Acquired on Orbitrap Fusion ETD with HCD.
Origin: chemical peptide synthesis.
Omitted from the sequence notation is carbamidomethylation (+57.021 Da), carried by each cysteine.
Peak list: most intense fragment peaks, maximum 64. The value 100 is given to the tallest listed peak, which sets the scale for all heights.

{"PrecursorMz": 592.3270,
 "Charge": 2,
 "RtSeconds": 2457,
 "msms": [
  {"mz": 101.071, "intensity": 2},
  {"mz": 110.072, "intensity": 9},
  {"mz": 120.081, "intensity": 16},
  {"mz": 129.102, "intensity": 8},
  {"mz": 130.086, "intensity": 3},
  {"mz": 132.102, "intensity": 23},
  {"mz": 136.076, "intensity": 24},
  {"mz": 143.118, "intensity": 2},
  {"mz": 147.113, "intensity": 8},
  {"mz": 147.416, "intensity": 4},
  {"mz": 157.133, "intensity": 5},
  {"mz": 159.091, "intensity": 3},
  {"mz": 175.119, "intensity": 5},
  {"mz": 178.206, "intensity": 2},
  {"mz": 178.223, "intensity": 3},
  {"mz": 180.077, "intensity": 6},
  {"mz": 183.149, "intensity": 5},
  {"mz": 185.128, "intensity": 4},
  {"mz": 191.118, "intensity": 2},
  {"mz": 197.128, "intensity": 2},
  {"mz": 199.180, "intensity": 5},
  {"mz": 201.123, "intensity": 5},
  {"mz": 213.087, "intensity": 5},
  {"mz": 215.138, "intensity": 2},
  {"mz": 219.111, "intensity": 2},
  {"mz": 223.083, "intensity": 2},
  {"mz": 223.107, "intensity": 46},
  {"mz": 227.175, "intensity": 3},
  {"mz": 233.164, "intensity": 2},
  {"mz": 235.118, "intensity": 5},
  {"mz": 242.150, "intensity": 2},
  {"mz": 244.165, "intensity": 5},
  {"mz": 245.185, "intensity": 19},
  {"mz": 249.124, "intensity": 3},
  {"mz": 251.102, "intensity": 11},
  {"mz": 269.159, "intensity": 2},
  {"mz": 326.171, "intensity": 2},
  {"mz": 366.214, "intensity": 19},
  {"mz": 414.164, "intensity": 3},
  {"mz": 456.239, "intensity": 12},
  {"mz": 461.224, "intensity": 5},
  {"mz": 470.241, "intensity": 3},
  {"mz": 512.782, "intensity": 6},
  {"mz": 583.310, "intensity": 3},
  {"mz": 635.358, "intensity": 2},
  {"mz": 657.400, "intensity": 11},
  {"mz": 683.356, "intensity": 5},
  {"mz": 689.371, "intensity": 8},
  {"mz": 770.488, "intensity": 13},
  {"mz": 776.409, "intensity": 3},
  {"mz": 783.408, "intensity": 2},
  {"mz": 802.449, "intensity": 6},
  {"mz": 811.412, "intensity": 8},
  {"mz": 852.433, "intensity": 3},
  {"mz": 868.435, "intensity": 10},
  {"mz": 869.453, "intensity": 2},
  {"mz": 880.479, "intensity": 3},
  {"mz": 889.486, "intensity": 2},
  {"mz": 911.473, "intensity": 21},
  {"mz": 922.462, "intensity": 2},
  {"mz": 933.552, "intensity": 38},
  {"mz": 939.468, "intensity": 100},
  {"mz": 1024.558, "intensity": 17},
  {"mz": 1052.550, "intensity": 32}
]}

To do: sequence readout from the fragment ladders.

The precursor's neutral mass is 1182.639 Da, given m/z 592.3270 and charge 2+.

y ladder, starting at 19.018 for water plus a proton, read from the C-terminus:
y1 132.102: +113.084 = L/I
y2 245.185: +113.083 = L/I
y ion 657.400: +412.215 = a gap, not read here
y ion 770.488: +113.088 = L/I
y ion 933.552: +163.064 = Y
End of the y ladder to MH+: 250.09 = a gap, perhaps S + Y

The b ladder begins at 1.007 (a proton) and is read from the N-terminus:
b2 251.102: +250.095 = a gap, perhaps S + Y
b3 414.164: +163.062 = Y
b5 683.356: +269.192 = a gap, perhaps L/I + R
b ion 811.412: +128.056 = a gap, perhaps Q, or A + G
b ion 868.435: +57.023 = G
b ion 939.468: +71.033 = A
b ion 1052.550: +113.082 = L/I
Final b -> MH+ less water: 113.09 = L/I

The complement of y 657.400 lies 156.10 from b 683.356: R

From these steps alone: {250.095}YLR{128.056}GALL. Mass does not tell L from I, so L stands for either.

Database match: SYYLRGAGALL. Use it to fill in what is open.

250.095 = SY (calculated 250.095)
128.056 = GA (calculated 128.059)
Its calculated mass is 1182.640 Da, and the precursor gives 1182.639.

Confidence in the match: 0.99
Interpreted peaks:
| m/z | ion |
|---|---|
| 132.102 | y1 |
| 136.076 | immonium Y |
| 157.133 | AL-CO internal |
| 185.128 | AL internal |
| 223.107 | a2 |
| 227.175 | y2-H2O |
| 242.150 | GAL internal |
| 245.185 | y2 |
| 251.102 | b2 |
| 414.164 | b3 |
| 470.241 | b9^2+ |
| 657.400 | y7 |
| 683.356 | b5 |
| 770.488 | y8 |
| 783.408 | a7 |
| 811.412 | b7 |
| 868.435 | b8 |
| 869.453 | b8 M+1 |
| 911.473 | a9 |
| 933.552 | y9 |
| 939.468 | b9 |
| 1024.558 | a10 |
| 1052.550 | b10 |